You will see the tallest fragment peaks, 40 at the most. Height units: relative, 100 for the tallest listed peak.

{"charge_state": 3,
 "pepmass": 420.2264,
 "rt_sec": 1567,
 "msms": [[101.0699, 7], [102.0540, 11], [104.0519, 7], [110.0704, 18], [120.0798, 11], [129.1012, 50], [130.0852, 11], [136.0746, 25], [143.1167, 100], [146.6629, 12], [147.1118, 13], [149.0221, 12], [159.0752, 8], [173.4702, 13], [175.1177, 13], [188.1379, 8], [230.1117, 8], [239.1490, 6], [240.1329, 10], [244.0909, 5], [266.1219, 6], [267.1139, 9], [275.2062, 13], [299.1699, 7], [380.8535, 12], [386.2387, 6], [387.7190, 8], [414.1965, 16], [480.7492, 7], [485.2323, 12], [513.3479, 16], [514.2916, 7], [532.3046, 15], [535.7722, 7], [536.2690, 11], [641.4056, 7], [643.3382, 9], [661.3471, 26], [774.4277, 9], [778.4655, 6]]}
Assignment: [+57.0215]-LQDALEEQKK
How sure: 75%
Precursor neutral mass: 1257.657 Da
Matched peaks:
101.0699: Q immonium
102.0540: E immonium
129.1012: y1-H2O
130.0852: y1-NH3
143.1167: a1
147.1118: y1
244.0909: internal QD
275.2062: y2
299.1699: b2
386.2387: y3-NH3
387.7190: y6++
414.1965: b3
480.7492: y8++
485.2323: b4
514.2916: y4-H2O
532.3046: y4
535.7722: y9-H2O++
536.2690: y9-NH3++
643.3382: y5-H2O
661.3471: y5
774.4277: y6

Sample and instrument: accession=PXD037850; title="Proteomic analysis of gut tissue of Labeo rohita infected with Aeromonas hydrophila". organism=Labeo rohita. Sample details: material: intestine tissue; treatment: vehicle (PBS injection); time: 48 hours post infection. Digestion was done with trypsin. Instrument: Orbitrap Fusion (fragmentation by HCD).